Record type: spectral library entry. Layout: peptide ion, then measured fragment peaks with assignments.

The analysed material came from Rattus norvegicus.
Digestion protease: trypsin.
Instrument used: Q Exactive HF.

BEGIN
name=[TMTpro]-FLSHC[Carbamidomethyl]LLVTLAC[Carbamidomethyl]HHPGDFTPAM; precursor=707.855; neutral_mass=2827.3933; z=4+
mz[110.071]=58.94 <imm(H)>
mz[120.081]=18.75 <imm(F)>
mz[141.102]=33.28 <internal PA-CO>
mz[150.058]=27.37 <y1>
mz[169.097]=39.53 <internal PA>
mz[221.095]=10.63 <y2>
mz[270.109]=8.19 <internal PGD>
mz[274.122]=7.68 <internal C[Carbamidomethyl]L>
mz[318.148]=40.72 <y3>
mz[325.187]=9.22
mz[451.320]=13.23
mz[452.282]=6.65 <b1>
mz[489.335]=7.13
mz[506.192]=6.84 <internal AC[Carbamidomethyl]HH>
mz[548.372]=15.69
mz[565.367]=10.83 <b2>
mz[614.383]=14.06
mz[619.277]=5.72
mz[634.388]=8.20 <b3-H2O>
mz[640.363]=8.45
mz[652.399]=36.23 <b3>
mz[692.329]=7.81
mz[697.384]=19.13
mz[718.439]=16.85
mz[720.324]=14.66
mz[761.453]=22.64
mz[761.462]=8.36 <a4>
mz[771.446]=13.54 <b4-H2O>
mz[789.457]=41.63 <b4>
mz[791.398]=5.97
mz[806.484]=14.39
mz[819.392]=10.85
mz[858.478]=37.06
mz[865.510]=18.40
mz[921.493]=48.61 <a5>
mz[932.477]=6.79
mz[949.488]=100.00 <b5>
mz[971.563]=32.32
mz[989.425]=9.56
mz[1005.399]=7.18
mz[1034.577]=17.59 <a6>
mz[1062.572]=98.68 <b6>
mz[1088.494]=7.12
mz[1147.661]=15.00 <a7>
mz[1175.656]=85.99 <b7>
mz[1193.518]=5.76
mz[1219.531]=12.57
mz[1274.724]=31.49 <b8>
mz[1318.600]=8.97
mz[1357.761]=59.96 <b9-H2O>
mz[1375.772]=15.05 <b9>
mz[1431.683]=5.46
mz[1470.846]=9.53 <b10-H2O>
mz[1559.894]=11.62 <b11>
mz[1719.922]=6.07 <b12>
mz[1828.990]=7.15 <a13>
mz[1856.982]=8.11 <b13>
mz[1966.047]=16.05 <a14>
mz[1994.041]=15.50 <b14>
mz[2263.142]=43.73 <b17>
mz[2382.216]=16.06 <a18>
mz[2410.210]=7.60 <b18>
mz[2467.236]=9.94
mz[2493.247]=19.71 <b19-H2O>
END
Reliability: 0.99

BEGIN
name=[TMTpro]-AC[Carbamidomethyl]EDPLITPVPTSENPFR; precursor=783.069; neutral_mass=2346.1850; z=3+
mz[116.071]=3.38
mz[120.081]=3.26 <imm(F)>
mz[169.134]=12.08 <internal PV-CO>
mz[171.113]=4.44 <internal TP-CO>
mz[175.119]=3.01 <y1>
mz[183.149]=7.29 <internal PL-CO>
mz[185.092]=1.99
mz[196.060]=1.63
mz[197.128]=4.35 <internal PV>
mz[199.108]=5.21 <internal TP>
mz[211.144]=4.42 <internal PL>
mz[215.139]=4.19 <internal IT>
mz[230.170]=1.26
mz[245.077]=2.77 <internal ED>
mz[268.645]=1.66
mz[298.176]=2.86 <internal TPV>
mz[305.214]=1.92 <cleaved tag>
mz[323.225]=3.46
mz[333.166]=2.24
mz[376.252]=9.03 <b1>
mz[381.674]=1.39
mz[402.214]=3.26 <y3-NH3>
mz[405.108]=1.58 <internal C[Carbamidomethyl]ED>
mz[407.265]=1.24
mz[415.182]=1.29 <internal PTSE>
mz[419.240]=4.50 <y3>
mz[438.705]=1.25
mz[451.320]=1.77
mz[516.257]=2.51 <y4-NH3>
mz[529.225]=2.90 <internal PTSEN>
mz[533.282]=7.46 <y4>
mz[536.282]=9.50 <b2>
mz[637.331]=2.35 <a3>
mz[662.326]=1.62 <y5>
mz[665.325]=9.62 <b3>
mz[682.350]=1.92
mz[734.347]=2.41
mz[749.357]=9.08 <y6>
mz[762.340]=4.22 <b4-H2O>
mz[779.349]=5.79
mz[780.352]=100.00 <b4>
mz[850.405]=10.00 <y7>
mz[860.389]=1.35
mz[877.404]=36.96 <b5>
mz[887.424]=1.30
mz[903.432]=1.28
mz[929.448]=1.82 <y8-H2O>
mz[930.432]=4.61 <y8-NH3>
mz[947.458]=83.74 <y8>
mz[962.493]=10.94 <a6>
mz[989.486]=2.31
mz[990.489]=43.68 <b6>
mz[1046.527]=5.61 <y9>
mz[1075.578]=2.61 <a7>
mz[1077.728]=2.91
mz[1103.572]=8.37 <b7>
mz[1125.569]=1.26 <y10-H2O>
mz[1126.555]=2.51 <y10-NH3>
mz[1143.579]=76.42 <y10>
mz[1186.609]=4.06 <b8-H2O>
mz[1200.601]=10.53
mz[1204.621]=4.98 <b8>
mz[1244.628]=27.15 <y11>
mz[1357.712]=7.85 <y12>
END
Reliability: 0.99

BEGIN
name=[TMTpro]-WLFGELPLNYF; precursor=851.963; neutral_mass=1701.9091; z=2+
mz[120.081]=7.74 <imm(F)>
mz[136.076]=21.24 <imm(Y)>
mz[166.086]=2.18 <y1>
mz[183.149]=18.84 <internal LP-CO>
mz[187.071]=3.61 <internal GE>
mz[205.097]=1.11 <internal FG>
mz[211.144]=15.32 <internal LP>
mz[228.134]=2.02 <internal LN>
mz[230.170]=1.98
mz[233.092]=2.49
mz[250.119]=17.22 <internal NY-CO>
mz[278.113]=7.80 <internal NY>
mz[280.165]=3.16
mz[297.192]=3.32
mz[305.214]=3.78 <cleaved tag>
mz[325.187]=31.76 <internal PLN>
mz[326.171]=1.90
mz[329.149]=6.57 <y2>
mz[334.140]=1.82 <internal FGE>
mz[346.176]=1.01
mz[348.256]=4.13
mz[376.227]=1.07
mz[391.198]=1.07 <internal LNY>
mz[404.737]=2.11
mz[409.138]=1.26
mz[426.166]=1.19 <y3-NH3>
mz[438.271]=1.48 <internal LPLN>
mz[443.192]=1.46 <y3>
mz[443.228]=1.98
mz[451.320]=2.42
mz[460.255]=5.50
mz[463.299]=6.23 <a1>
mz[469.259]=2.09
mz[487.768]=1.33
mz[488.250]=7.32 <internal PLNY>
mz[489.232]=1.10
mz[491.294]=21.64 <b1>
mz[493.244]=1.22
mz[521.169]=1.37
mz[546.295]=2.23
mz[576.382]=2.56 <a2>
mz[590.298]=1.83
mz[601.335]=1.14
mz[604.378]=24.84 <b2>
mz[636.302]=10.11 <y5-NH3>
mz[653.329]=5.46 <y5>
mz[723.452]=3.63 <a3>
mz[751.446]=21.40 <b3>
mz[772.467]=1.19
mz[790.406]=1.24
mz[808.467]=17.88 <b4>
mz[861.446]=6.32
mz[909.515]=16.80 <a5>
mz[936.509]=3.16
mz[937.510]=100.00 <b5>
mz[974.530]=1.36
mz[1022.599]=10.72 <a6>
mz[1032.585]=1.73 <b6-H2O>
mz[1045.567]=3.21
mz[1050.594]=54.69 <b6>
mz[1115.645]=1.67
mz[1147.646]=1.63 <b7>
mz[1260.733]=2.87 <b8>
mz[1374.773]=1.76 <b9>
END
Reliability: 0.99

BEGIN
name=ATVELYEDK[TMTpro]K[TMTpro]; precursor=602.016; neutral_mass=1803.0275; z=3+
mz[110.071]=54.30
mz[136.076]=22.82 <imm(Y)>
mz[145.097]=13.32 <a2>
mz[155.081]=15.34 <b2-H2O>
mz[169.097]=6.68
mz[173.092]=20.53 <b2>
mz[173.128]=13.87 <internal TV-CO>
mz[175.119]=8.99
mz[201.123]=16.42 <internal TV>
mz[212.103]=6.17
mz[215.139]=8.30
mz[229.118]=26.84 <internal VE>
mz[230.170]=23.69
mz[233.180]=9.38
mz[254.150]=42.59 <b3-H2O>
mz[305.214]=23.46 <cleaved tag>
mz[323.225]=38.05
mz[330.166]=6.65 <internal TVE>
mz[342.202]=5.88 <internal VEL>
mz[373.208]=5.88 <a4>
mz[383.192]=5.90 <b4-H2O>
mz[388.288]=15.62
mz[401.203]=16.80 <b4>
mz[440.283]=8.48
mz[451.320]=57.01 <y1>
mz[522.357]=13.66
mz[572.372]=7.34
mz[689.378]=14.99
mz[709.431]=7.13
mz[727.499]=16.46
mz[748.452]=6.43
mz[760.417]=22.27
mz[805.475]=9.41
mz[843.529]=8.77
mz[883.622]=27.64 <y2>
mz[967.556]=9.66
mz[971.570]=5.82
mz[972.574]=13.18
mz[982.636]=6.98
mz[998.649]=38.75 <y3>
mz[1042.614]=7.73
mz[1047.637]=6.67
mz[1094.691]=8.47
mz[1109.680]=7.67 <y4-H2O>
mz[1127.691]=60.79 <y4>
mz[1130.619]=20.05
mz[1134.633]=57.96
mz[1138.695]=5.64
mz[1138.755]=25.91
mz[1202.621]=6.43
mz[1243.703]=8.94
mz[1247.719]=30.63
mz[1290.755]=100.00 <y5>
mz[1337.674]=5.62
mz[1354.731]=6.00
mz[1358.746]=8.06
mz[1372.746]=9.69
mz[1376.763]=22.20
mz[1403.840]=46.28 <y6>
mz[1436.744]=6.86
mz[1514.868]=13.39 <y7-H2O>
mz[1532.881]=31.08 <y7>
mz[1631.951]=9.52 <y8>
mz[2245.356]=8.96
END
Reliability: 0.99

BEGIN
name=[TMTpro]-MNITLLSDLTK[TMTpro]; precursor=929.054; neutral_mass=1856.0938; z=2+
mz[110.071]=30.87
mz[120.081]=22.70
mz[136.076]=46.76
mz[138.055]=9.60
mz[159.092]=23.29
mz[175.119]=11.92
mz[230.170]=24.49
mz[233.180]=14.13
mz[244.093]=15.39
mz[301.129]=13.05
mz[305.215]=25.83 <cleaved tag>
mz[323.225]=20.22
mz[343.161]=9.44
mz[376.252]=15.03
mz[388.289]=12.02
mz[395.231]=10.62
mz[404.283]=14.88
mz[430.172]=12.67
mz[436.255]=18.17 <b1>
mz[444.767]=12.17
mz[451.320]=91.99 <y1>
mz[489.336]=26.05
mz[519.309]=15.88
mz[550.298]=20.50 <b2>
mz[552.368]=12.42 <y2>
mz[598.389]=73.65
mz[624.331]=11.02
mz[635.388]=9.34 <a3>
mz[663.383]=19.15 <b3>
mz[665.392]=17.38
mz[665.452]=20.18 <y3>
mz[675.415]=13.22
mz[711.472]=23.97
mz[735.385]=10.62
mz[736.388]=16.36
mz[765.428]=12.03
mz[780.479]=9.32 <y4>
mz[789.458]=63.42
mz[792.407]=12.53
mz[827.505]=13.89
mz[867.512]=26.22 <y5>
mz[877.512]=9.72 <b5>
mz[878.514]=18.56
mz[888.526]=62.88
mz[908.435]=24.12
mz[934.535]=9.17
mz[941.548]=16.35
mz[964.454]=19.25
mz[965.457]=48.44
mz[981.599]=10.66
mz[991.599]=15.65
mz[1001.611]=34.58
mz[1054.630]=10.55
mz[1093.679]=11.91 <y7>
mz[1100.524]=21.30
mz[1115.654]=27.26
mz[1128.520]=75.23
mz[1192.658]=15.81 <b8>
mz[1195.727]=12.51
mz[1241.605]=33.71
mz[1697.973]=31.78
mz[1701.985]=62.83
mz[1858.105]=100.00
mz[2010.018]=12.78
END
Reliability: 0.99